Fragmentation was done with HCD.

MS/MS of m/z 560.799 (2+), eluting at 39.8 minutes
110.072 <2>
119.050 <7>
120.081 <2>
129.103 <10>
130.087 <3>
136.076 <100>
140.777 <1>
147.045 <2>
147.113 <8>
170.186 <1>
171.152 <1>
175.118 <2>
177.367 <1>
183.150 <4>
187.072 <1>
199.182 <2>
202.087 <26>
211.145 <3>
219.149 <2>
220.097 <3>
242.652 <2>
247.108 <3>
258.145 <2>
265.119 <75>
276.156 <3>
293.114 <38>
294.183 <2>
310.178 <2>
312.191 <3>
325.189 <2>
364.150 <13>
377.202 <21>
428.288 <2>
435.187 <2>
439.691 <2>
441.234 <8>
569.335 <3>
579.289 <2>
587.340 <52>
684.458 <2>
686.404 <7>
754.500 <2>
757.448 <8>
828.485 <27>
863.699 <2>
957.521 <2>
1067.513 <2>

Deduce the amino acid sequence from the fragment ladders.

For precursor m/z 560.799 and charge 2+: neutral mass 1119.583 Da.

Beginning at water plus a proton (19.018), read the y ions from the C-terminus:
y1 147.113: +128.095 = K
y2 276.156: +129.043 = E
y3 377.202: +101.046 = T
y5 587.340: +210.138 = possibly L/I + P
y6 686.404: +99.064 = V
y7 757.448: +71.044 = A
y8 828.485: +71.037 = A
y9 957.521: +129.036 = E
End of the y ladder to MH+: 163.07 = Y

b ions: N-terminus first, starting mass one proton (1.007):
b2 293.114: +292.107 = possibly E + Y
b3 364.150: +71.036 = A
b4 435.187: +71.037 = A

That gives YEAAV[210.138 Da]TEK; these steps do not settle the rest.

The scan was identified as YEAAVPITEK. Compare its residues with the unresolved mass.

Gap 210.138 -> PI (210.137)
The whole peptide comes to 1119.581 Da, against 1119.583 measured.

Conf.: 0.99
What each peak is: 136.076 = immonium Y, 265.119 = a2, 587.340 = y5, 293.114 = b2, 828.485 = y8, 377.202 = y3, 364.150 = b3, 129.103 = y1-H2O, 757.448 = y7, 147.113 = y1, 441.234 = internal-PITE, 686.404 = y6, 183.150 = internal-PI-CO, 312.191 = internal-PIT, 569.335 = y5-H2O, 276.156 = y2, 211.145 = internal-PI, 130.087 = y1-NH3, 957.521 = y9, 258.145 = y2-H2O, 294.183 = internal-PIT-H2O, 435.187 = b4